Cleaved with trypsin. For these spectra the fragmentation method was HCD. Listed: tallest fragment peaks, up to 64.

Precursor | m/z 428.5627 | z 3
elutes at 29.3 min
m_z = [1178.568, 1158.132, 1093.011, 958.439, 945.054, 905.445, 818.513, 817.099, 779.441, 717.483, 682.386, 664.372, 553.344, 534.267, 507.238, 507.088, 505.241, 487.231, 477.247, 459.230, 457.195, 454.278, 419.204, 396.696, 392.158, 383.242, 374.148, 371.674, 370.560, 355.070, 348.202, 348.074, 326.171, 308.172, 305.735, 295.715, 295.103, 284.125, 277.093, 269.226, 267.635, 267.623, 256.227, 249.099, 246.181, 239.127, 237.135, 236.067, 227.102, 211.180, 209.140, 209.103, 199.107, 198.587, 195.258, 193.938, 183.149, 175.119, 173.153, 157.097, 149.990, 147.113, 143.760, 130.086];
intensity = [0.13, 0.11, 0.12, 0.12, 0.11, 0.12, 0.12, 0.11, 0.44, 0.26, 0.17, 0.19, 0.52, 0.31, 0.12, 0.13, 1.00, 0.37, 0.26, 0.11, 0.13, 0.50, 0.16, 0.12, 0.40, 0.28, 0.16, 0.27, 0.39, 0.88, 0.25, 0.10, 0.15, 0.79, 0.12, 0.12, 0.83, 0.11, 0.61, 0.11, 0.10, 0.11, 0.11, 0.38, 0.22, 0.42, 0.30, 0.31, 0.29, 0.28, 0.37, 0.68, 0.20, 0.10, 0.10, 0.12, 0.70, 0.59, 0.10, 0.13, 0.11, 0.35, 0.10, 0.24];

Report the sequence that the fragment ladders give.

With m/z 428.5627 and charge 3+, the precursor has a neutral mass of 1282.666 Da.

Reading the y ions from the C-terminus, with water plus a proton (19.018) as the start:
y1 147.113: +128.095 = K
y2 246.181: +99.068 = V
y3 383.242: +137.061 = H
y4 454.278: +71.036 = A
y5 553.344: +99.066 = V
y6 682.386: +129.042 = E
y7 779.441: +97.055 = P
Intact peptide (MH+) less the final y ion: 504.23 = a gap that this step does not resolve

b series (read from the N-terminus; start 1.007, a proton):
b2 295.103: +294.096 = a gap consistent with F + M(+15.99), or M + Y
b3 392.158: +97.055 = P
b4 505.241: +113.083 = L/I

These singly charged ions give only part of the sequence: [294.096]PLPEVAHVK. I and L are not distinguished.

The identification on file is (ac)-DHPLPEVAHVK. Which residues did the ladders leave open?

The gap of 294.096 is (ac)-DH, calculated 294.096.
Calculated mass 1282.667 Da; observed 1282.666 Da.

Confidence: firm, 99%
Fragment ions: 130.086 = y_1-NH3, 147.113 = y_1, 246.181 = y_2, 277.093 = b_2-H2O, 295.103 = b_2, 308.172 = int. VAH, 326.171 = int. PEV, 348.202 = int. HPL, 374.148 = b_3-H2O, 383.242 = y_3, 392.158 = b_3, 454.278 = y_4, 477.247 = a_4, 487.231 = b_4-H2O, 505.241 = b_4, 534.267 = int. PEVAH, 553.344 = y_5, 664.372 = y_6-H2O, 682.386 = y_6, 779.441 = y_7